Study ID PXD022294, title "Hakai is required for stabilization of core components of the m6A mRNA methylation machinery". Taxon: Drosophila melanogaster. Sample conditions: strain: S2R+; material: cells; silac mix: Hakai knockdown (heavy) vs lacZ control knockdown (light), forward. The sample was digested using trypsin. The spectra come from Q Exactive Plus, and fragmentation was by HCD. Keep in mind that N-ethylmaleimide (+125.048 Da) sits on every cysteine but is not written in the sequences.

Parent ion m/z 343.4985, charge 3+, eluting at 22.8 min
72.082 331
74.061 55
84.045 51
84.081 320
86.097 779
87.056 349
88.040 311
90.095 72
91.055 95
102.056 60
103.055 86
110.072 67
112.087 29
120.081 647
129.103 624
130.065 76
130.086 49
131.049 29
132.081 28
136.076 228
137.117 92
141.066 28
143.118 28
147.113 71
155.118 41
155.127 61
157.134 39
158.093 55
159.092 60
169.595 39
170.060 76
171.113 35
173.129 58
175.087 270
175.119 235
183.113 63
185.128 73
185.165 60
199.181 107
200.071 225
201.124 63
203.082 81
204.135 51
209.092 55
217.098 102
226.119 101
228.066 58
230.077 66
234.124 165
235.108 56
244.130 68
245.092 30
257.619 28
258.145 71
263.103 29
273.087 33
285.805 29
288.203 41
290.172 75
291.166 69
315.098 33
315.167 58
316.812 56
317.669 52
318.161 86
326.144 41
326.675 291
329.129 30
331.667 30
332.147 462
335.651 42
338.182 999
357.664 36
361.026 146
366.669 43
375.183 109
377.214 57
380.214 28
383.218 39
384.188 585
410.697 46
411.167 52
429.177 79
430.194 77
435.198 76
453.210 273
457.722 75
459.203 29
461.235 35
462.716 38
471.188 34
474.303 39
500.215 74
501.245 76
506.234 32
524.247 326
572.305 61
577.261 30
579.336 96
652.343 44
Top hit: NFDKADYR
Match probability: 0.99
PTMs: none | Formula: C45H65N13O15 | Monoisotopic mass: 1027.4723 Da | Precursor error: +1.3 ppm | Matched intensity: 45% | Backbone bonds with an ion: 7 of 7 | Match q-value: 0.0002 | Taxon: Drosophila melanogaster | Precursor neutral mass: 1027.474 Da | Stretches of unproven order: none
Matched peaks:
175.12  y1
338.18  y2
169.60  y2^2
453.21  y3
524.25  y4
652.34  y5
326.68  y5^2
384.19  y6^2
457.72  y7^2
158.09  y1-NH3
435.20  y3-H2O
506.23  y4-H2O
317.67  y5-H2O^2
318.16  y5-NH3^2
375.18  y6-H2O^2
245.09  b2-NH3
87.06  a1
234.12  a2
315.17  DKA internal
430.19  DKAD internal
84.08  imm. K-NH3
88.04  imm. D
112.09  imm. R-NH3
120.08  imm. F
136.08  imm. Y